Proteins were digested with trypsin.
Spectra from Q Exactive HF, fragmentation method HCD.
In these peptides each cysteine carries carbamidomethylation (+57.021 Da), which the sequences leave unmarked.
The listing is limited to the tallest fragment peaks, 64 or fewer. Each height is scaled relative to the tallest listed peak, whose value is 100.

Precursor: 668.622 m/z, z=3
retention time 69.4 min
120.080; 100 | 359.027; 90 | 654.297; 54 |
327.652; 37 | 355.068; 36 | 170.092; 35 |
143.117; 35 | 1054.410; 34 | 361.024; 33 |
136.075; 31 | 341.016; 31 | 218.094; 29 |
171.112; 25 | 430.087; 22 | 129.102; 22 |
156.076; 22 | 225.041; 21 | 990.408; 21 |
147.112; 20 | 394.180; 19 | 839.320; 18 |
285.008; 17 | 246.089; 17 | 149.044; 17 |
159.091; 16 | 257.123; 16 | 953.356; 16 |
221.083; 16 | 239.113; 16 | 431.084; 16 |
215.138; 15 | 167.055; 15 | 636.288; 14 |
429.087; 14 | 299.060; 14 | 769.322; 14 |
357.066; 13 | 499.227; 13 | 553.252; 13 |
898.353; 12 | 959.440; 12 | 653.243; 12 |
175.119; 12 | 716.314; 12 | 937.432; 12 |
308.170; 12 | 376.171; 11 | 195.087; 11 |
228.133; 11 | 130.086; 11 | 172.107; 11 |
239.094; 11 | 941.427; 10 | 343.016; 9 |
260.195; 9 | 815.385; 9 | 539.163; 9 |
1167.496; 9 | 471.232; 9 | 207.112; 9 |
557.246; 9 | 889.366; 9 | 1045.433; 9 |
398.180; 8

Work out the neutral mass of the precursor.
From (m/z − 1.00728) × 3 we get 2002.844 Da.

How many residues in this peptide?
17 residues.

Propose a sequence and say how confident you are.
NMLGHYVGSFEDPYHTH (prob. 0.99)

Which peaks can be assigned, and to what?
156.076 (y1 +H), 257.123 (y2 +T), 394.180 (y3 +H), 557.246 (y4 +Y), 654.297 (y5 +P), 327.652 (y5(2+)), 769.322 (y6 +D), 1045.433 (y8 +FE), 246.089 (b2 +NM), 553.252 (b5 +LGH), 716.314 (b6 +Y), 815.385 (b7 +V), 959.440 (b9 +GS), 239.113 (y2-18), 376.171 (y3-18), 636.288 (y5-18), 398.180 (b4-18), 941.427 (b9-18), 218.094 (a2), 308.170 (LGH internal), 471.232 (LGHY internal), 499.227 (PYHT internal), 120.080 (immonium F), 136.075 (immonium Y)

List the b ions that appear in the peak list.
b2, b5, b6, b7 and b9.

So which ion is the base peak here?
m/z 120.080 is identified as immonium F, representing the immonium ion of phenylalanine.